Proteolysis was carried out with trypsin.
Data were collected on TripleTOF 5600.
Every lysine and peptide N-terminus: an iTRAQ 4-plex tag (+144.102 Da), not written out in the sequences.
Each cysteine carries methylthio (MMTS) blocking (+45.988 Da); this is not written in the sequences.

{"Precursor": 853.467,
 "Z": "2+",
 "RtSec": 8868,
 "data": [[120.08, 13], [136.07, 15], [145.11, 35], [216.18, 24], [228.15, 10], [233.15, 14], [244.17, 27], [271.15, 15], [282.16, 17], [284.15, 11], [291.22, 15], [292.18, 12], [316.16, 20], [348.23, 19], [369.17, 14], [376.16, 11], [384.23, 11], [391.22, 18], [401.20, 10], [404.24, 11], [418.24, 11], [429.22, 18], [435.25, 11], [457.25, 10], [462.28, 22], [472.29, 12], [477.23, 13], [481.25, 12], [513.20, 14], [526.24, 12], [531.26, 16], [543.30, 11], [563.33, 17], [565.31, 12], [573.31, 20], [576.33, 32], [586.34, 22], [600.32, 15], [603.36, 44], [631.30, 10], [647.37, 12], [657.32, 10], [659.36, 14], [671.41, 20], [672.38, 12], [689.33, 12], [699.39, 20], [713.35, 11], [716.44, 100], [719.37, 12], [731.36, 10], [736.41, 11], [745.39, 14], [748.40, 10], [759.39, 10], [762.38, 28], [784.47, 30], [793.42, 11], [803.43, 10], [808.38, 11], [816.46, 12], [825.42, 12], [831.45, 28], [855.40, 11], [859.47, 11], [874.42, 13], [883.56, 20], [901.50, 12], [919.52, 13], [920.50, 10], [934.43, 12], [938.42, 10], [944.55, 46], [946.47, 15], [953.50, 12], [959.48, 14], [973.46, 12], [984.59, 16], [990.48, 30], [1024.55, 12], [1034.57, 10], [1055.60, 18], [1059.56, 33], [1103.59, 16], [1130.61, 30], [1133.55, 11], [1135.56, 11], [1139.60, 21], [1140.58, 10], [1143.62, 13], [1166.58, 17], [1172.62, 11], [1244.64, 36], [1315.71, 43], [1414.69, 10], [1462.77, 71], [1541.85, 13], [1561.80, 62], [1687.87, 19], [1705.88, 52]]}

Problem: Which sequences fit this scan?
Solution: VFANADIDIPAFIR, probability 99%

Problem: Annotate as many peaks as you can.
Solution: 716.44 is y6, 1462.77 is y13, 944.55 is y8, 603.36 is y5, 1315.71 is y12, 1244.64 is y11, 145.11 is whole tag, 576.33 is b4, 1130.61 is y10, 762.38 is b6, 244.17 is b1, 216.18 is a1, 462.28 is b3, 586.34 is y5-NH3, 1103.59 is b9, 120.08 is immonium F, 647.37 is b5, 973.46 is b8-NH3, 418.24 is y3-NH3

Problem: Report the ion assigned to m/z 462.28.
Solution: Assignment for m/z 462.28: b3, i.e. the first 3 residues (VFA), charge 1+.

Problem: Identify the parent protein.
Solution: Phosphoenolpyruvate carboxylase (ppc, A0A2W1K3S2), residues 239 to 252.